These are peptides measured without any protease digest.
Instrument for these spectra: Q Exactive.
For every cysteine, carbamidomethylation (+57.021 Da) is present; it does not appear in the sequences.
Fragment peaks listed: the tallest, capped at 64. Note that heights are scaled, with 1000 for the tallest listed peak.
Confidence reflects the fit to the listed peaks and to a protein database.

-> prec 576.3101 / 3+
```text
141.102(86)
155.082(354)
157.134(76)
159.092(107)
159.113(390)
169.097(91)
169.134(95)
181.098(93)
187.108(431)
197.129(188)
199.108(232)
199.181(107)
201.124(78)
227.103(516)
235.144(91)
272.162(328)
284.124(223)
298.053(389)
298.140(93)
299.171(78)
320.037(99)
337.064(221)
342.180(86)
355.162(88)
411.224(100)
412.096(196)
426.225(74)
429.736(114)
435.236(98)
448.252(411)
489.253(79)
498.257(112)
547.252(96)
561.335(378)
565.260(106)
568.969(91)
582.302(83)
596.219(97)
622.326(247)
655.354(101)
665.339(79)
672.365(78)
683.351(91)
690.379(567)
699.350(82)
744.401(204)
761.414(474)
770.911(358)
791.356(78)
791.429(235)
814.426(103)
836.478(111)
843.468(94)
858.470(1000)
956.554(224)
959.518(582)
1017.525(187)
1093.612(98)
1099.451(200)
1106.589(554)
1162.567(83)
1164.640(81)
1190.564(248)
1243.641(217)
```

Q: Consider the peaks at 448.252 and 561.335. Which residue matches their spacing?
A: It works out to 113.083, which fits leucine or isoleucine (L/I) (residue mass 113.084).

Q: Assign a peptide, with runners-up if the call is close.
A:
1. VSPTVHFTPAEISRSV (0.99)

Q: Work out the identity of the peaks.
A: 159.113 is a2, 169.097 is b2-H2O, 181.098 is PT-H2O internal, 187.108 is b2, 199.108 is PT internal, 201.124 is TV internal, 298.140 is PAE internal, 411.224 is PAEI internal, 426.225 is b8-H2O++, 429.736 is y8++, 435.236 is PTVH internal, 448.252 is y4, 498.257 is PAEIS internal, 561.335 is y5, 582.302 is PTVHF internal, 622.326 is y11++, 672.365 is y6-H2O, 683.351 is PTVHFT internal, 690.379 is y6, 761.414 is y7, 770.911 is y14++, 814.426 is y15++, 858.470 is y8, 959.518 is y9, 1106.589 is y10, 1243.641 is y11

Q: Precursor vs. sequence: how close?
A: theoretical_mz=576.3089; error=+2.0 ppm.

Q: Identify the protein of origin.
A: Integrin alpha-X (Itgax, Q9QXH4, Mus musculus), residues 622 to 637.

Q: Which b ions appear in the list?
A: b2.